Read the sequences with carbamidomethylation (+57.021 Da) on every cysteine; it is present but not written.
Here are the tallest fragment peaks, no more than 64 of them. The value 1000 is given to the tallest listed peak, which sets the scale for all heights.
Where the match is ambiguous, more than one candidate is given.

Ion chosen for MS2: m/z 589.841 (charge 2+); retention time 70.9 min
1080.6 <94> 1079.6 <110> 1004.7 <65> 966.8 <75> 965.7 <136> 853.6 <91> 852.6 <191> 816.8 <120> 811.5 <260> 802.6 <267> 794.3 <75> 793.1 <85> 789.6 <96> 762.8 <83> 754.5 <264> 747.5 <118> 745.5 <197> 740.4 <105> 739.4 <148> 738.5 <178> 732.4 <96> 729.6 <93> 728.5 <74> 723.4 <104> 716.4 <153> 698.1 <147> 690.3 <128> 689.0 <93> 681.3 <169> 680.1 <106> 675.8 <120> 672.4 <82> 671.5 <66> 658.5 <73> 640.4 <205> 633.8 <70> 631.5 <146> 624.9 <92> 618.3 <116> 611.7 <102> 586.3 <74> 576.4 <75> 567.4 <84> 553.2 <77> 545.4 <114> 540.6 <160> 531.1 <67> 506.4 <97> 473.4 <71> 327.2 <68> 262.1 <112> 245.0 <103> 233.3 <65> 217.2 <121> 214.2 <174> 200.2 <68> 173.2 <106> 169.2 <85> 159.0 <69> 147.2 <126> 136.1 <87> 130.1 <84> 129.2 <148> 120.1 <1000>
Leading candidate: VNLLSVLEAAK with a sodium ion in place of a proton (+21.982 Da); the site is not settled, probability 40% or other, probability 60%
Observed mass: 1177.667 Da
What each peak is:
y1: 147.2
y5: 553.2
y8: 852.6
y9: 965.7
y10: 1079.6
y10++: 540.6
b2: 214.2
b3: 327.2
y1-H2O: 129.2
y2-H2O: 200.2
a10: 1004.7
y8 13C: 853.6
y9 13C: 966.8
y10 13C: 1080.6

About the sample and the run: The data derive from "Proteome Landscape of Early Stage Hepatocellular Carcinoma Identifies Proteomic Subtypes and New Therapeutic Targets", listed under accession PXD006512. Species of origin: Homo sapiens. Enzyme used for proteolysis: trypsin. MS/MS on Orbitrap Fusion, fragmentation by HCD. Expect fragment mass errors of up to 0.5 m/z.